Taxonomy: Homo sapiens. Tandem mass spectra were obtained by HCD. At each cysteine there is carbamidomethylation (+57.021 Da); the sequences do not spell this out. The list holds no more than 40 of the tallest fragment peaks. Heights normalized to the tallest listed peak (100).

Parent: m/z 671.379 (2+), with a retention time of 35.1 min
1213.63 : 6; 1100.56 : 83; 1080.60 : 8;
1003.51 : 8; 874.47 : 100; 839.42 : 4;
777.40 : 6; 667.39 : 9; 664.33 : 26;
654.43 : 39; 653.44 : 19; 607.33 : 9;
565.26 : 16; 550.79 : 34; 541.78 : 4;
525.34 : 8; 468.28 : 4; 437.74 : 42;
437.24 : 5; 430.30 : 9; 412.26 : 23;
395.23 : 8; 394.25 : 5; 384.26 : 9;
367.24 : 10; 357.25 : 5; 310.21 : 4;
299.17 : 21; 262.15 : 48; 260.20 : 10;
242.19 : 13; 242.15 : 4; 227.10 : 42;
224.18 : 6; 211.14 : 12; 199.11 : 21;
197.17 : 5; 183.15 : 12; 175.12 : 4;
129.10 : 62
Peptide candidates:
1) KLPEPIVSTDSR	50%
2) KIPEPLVSTDSR	50%
Leucine and isoleucine cannot be told apart here.
Measured neutral mass: 1340.743 Da
Explained peaks, taking the likeliest candidate: {"874.47": "y8", "1100.56": "y10", "262.15": "y2", "227.10": "int. PE", "437.74": "y8^2+", "550.79": "y10^2+", "664.33": "y6", "199.11": "int. PE-CO", "565.26": "y5", "242.19": "b2", "211.14": "int. LP", "183.15": "int. LP-CO", "607.33": "y11^2+", "1080.60": "b10", "1003.51": "y9", "224.18": "b2-H2O", "437.24": "int. LPEP", "175.12": "y1", "310.21": "int. PIV", "541.78": "y10-H2O^2+", "468.28": "b4"}